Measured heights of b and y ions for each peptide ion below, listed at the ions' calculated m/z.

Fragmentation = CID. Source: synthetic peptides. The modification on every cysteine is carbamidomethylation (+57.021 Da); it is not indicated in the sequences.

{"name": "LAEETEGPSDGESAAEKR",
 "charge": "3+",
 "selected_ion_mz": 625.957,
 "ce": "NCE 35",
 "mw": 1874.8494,
 "peakList": [[846.371,100,"y16^2+"],[602.284,53,"y12^2+"],[717.329,51,"y14^2+"],[781.850,43,"y15^2+"],[574.331,33,"y5"],[847.427,30,"y8"],[881.890,25,"y17^2+"],[666.805,18,"y13^2+"],[673.304,10,"b6"],[443.214,6,"b4"],[314.171,5,"b3"],[424.217,5,"y8^2+"],[481.731,5,"y9^2+"],[544.261,5,"b5"],[185.128,4,"b2"],[730.325,4,"b7"],[303.214,3,"y2"],[525.247,2,"y10^2+"],[331.185,1,"y6^2+"],[503.294,1,"y4"],[661.363,1,"y6"]]}

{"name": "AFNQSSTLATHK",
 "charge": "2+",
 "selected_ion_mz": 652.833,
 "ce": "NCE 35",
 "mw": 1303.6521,
 "peakList": [[543.781,100,"y10^2+"],[844.452,84,"y8"],[635.278,49,"b6"],[757.420,49,"y7"],[456.257,37,"y4"],[972.511,28,"y9"],[617.315,27,"y11^2+"],[385.219,24,"y3"],[1086.554,20,"y10"],[548.246,15,"b5"],[670.388,15,"y6"],[569.341,14,"y5"],[461.214,10,"b4"],[1158.554,10,"b11"],[284.172,7,"y2"],[849.410,7,"b8"],[219.113,6,"b2"],[333.156,6,"b3"],[920.447,6,"b9"],[486.759,5,"y9^2+"],[422.730,3,"y8^2+"],[1021.495,3,"b10"],[579.781,2,"b11^2+"],[736.326,2,"b7"]]}

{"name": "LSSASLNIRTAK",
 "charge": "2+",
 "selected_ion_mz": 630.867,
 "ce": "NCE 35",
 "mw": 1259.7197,
 "peakList": [[902.542,100,"y8"],[530.809,89,"y10^2+"],[574.325,77,"y11^2+"],[702.426,69,"y6"],[815.510,43,"y7"],[1114.621,36,"b11"],[588.383,32,"y5"],[475.299,31,"y4"],[487.293,28,"y9^2+"],[1060.611,25,"y10"],[557.814,18,"b11^2+"],[973.579,18,"y9"],[451.775,15,"y8^2+"],[942.537,14,"b9"],[559.309,13,"b6"],[319.198,10,"y3"],[359.193,9,"b4"],[1043.584,9,"b10"],[446.225,8,"b5"],[288.155,6,"b3"],[201.123,5,"b2"],[408.259,5,"y7^2+"],[786.436,5,"b8"],[218.150,3,"y2"],[351.716,3,"y6^2+"],[471.772,3,"b9^2+"],[673.352,3,"b7"],[1147.643,3,"y11"]]}

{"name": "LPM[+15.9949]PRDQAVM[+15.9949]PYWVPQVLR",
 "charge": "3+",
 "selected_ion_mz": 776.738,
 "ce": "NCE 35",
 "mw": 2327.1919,
 "peakList": [[1157.647,100,"y9"],[612.383,92,"y5"],[897.531,69,"y7"],[859.440,58,"y14^2+"],[586.284,51,"b10^2+"],[716.342,51,"b12^2+"],[711.451,41,"y6"],[1171.560,40,"b10"],[809.381,34,"b13^2+"],[1024.524,34,"b9"],[579.327,32,"y9^2+"],[652.845,26,"y10^2+"],[986.017,24,"y16^2+"],[702.379,17,"y11^2+"],[512.766,14,"b9^2+"],[1059.535,14,"y17^2+"],[1060.594,12,"y8"],[925.456,9,"b8"],[1304.682,9,"y10"],[726.360,6,"b6"],[634.810,5,"b11^2+"],[1077.547,5,"b18^2+"],[1108.061,5,"y18^2+"],[463.232,4,"b8^2+"],[530.801,4,"y8^2+"],[306.695,3,"y5^2+"],[449.269,3,"y7^2+"],[854.419,3,"b7"],[907.442,3,"b15^2+"],[515.330,2,"y4"],[611.333,2,"b5"],[737.897,2,"y12^2+"],[1021.005,2,"b17^2+"],[1716.824,2,"b14"],[1717.873,2,"y14"],[288.203,1,"y2"],[387.271,1,"y3"]]}

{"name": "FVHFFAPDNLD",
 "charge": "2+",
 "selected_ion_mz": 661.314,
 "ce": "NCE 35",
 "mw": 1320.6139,
 "peakList": [[594.795,100,"b10^2+"],[749.377,36,"b6"],[573.251,28,"y5"],[1075.484,12,"y9"],[538.253,11,"b9^2+"],[644.289,8,"y6"],[678.340,8,"b5"],[247.129,5,"y2"],[961.457,3,"b8"],[531.271,2,"b4"],[384.203,1,"b3"],[481.232,1,"b8^2+"],[791.357,1,"y7"]]}

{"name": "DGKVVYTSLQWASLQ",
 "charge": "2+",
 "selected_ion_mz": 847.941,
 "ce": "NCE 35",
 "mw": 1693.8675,
 "peakList": [[1196.595,100,"y10"],[499.287,80,"b5"],[662.351,69,"b6"],[1091.573,64,"b10"],[763.398,59,"b7"],[1033.531,59,"y9"],[1348.690,58,"b12"],[604.309,46,"y5"],[732.367,44,"y6"],[1277.652,43,"b11"],[963.515,41,"b9"],[932.484,39,"y8"],[774.906,32,"b14^2+"],[1548.806,32,"b14"],[1435.722,24,"b13"],[400.219,22,"b4"],[418.230,17,"y4"],[347.193,16,"y3"],[1295.663,16,"y11"],[790.428,12,"y14^2+"],[718.364,10,"b13^2+"],[382.203,8,"b7^2+"],[674.848,8,"b12^2+"],[260.160,7,"y2"],[761.917,6,"y13^2+"],[301.151,5,"b3"],[1394.731,5,"y12"],[639.330,4,"b11^2+"],[850.430,3,"b8"],[482.261,2,"b9^2+"],[546.290,2,"b10^2+"]]}

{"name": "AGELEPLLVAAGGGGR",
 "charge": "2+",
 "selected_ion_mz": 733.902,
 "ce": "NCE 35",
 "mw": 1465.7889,
 "peakList": [[967.568,100,"y11"],[545.279,25,"y7"],[500.235,24,"b5"],[922.524,19,"b9"],[644.347,17,"y8"],[823.456,14,"b8"],[403.205,13,"y5"],[474.242,13,"y6"],[1096.611,13,"y12"],[993.562,11,"b10"],[1064.599,11,"b11"],[757.432,6,"y9"],[346.183,4,"y4"],[371.193,4,"b4"],[710.372,4,"b7"],[1121.620,3,"b12"],[258.108,2,"b3"],[1209.695,2,"y13"],[484.288,1,"y11^2+"],[605.351,1,"y13^2+"],[870.516,1,"y10"]]}

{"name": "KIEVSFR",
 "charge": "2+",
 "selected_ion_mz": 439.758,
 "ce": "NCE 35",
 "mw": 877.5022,
 "peakList": [[637.330,100,"y5"],[750.414,74,"y6"],[508.288,24,"y4"],[409.219,13,"y3"],[242.186,6,"b2"],[371.229,4,"b3"],[470.297,3,"b4"],[175.119,2,"y1"],[322.187,2,"y2"],[375.711,2,"y6^2+"],[704.398,2,"b6"]]}

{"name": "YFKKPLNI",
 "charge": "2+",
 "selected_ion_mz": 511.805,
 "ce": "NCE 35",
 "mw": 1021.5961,
 "peakList": [[712.472,100,"y6"],[446.258,39,"b7^2+"],[584.377,35,"y5"],[311.139,26,"b2"],[430.274,25,"y7^2+"],[456.282,22,"y4"],[777.466,18,"b6"],[356.739,15,"y6^2+"],[284.168,12,"b4^2+"],[567.329,10,"b4"],[246.145,9,"y2"],[439.234,8,"b3"],[859.540,8,"y7"],[891.509,5,"b7"],[389.237,3,"b6^2+"],[359.229,1,"y3"],[664.382,1,"b5"]]}

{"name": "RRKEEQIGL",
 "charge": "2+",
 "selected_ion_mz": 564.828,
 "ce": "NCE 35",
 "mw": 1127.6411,
 "peakList": [[499.281,100,"b8^2+"],[414.228,58,"b6^2+"],[470.770,50,"b7^2+"],[441.304,45,"b3"],[350.198,22,"b5^2+"],[699.390,21,"b5"],[816.446,21,"y7"],[430.266,10,"y4"],[285.677,9,"b4^2+"],[302.207,9,"y3"],[313.210,9,"b2"],[486.777,7,"y8^2+"],[189.123,6,"y2"],[972.547,6,"y8"],[570.347,5,"b4"],[827.448,3,"b6"],[688.351,2,"y6"]]}